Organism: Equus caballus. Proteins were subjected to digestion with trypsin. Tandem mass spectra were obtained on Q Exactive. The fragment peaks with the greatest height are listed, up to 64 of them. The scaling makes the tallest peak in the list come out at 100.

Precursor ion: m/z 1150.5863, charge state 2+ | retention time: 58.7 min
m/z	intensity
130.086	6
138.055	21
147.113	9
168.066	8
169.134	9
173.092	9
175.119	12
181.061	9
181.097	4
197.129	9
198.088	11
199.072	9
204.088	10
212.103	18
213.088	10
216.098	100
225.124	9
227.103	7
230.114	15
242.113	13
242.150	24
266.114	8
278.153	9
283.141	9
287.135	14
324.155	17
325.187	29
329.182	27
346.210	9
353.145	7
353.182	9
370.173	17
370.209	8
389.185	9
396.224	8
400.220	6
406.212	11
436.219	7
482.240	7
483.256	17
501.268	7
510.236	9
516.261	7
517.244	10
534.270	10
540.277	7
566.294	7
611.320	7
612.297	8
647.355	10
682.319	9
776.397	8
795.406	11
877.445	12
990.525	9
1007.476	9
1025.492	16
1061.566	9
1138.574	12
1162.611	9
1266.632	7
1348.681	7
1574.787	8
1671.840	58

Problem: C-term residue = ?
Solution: Lysine (K).

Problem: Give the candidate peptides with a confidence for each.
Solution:
1. SQLQTAPPEWTALTEIQQMK [firm]

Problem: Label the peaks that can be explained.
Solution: 147.113: y1; 278.153: y2; 406.212: y3; 534.270: y4; 647.355: y5; 776.397: y6; 877.445: y7; 990.525: y8; 1061.566: y9; 1162.611: y10; 1348.681: y11; 1574.787: y13; 1671.840: y14; 216.098: b2; 329.182: b3; 130.086: y1-NH3; 389.185: y3-NH3; 516.261: y4-H2O; 517.244: y4-NH3; 198.088: b2-H2O; 199.072: b2-NH3; 540.277: b5-H2O; 611.320: b6-H2O; 612.297: b6-NH3; 173.092: int(TA); 212.103: int(QT-H2O); 227.103: int(PE); 230.114: int(QT); 242.150: int(QL); 324.155: int(PPE); 370.209: int(QLQ); 510.236: int(PPEW); 682.319: int(PPEWTA)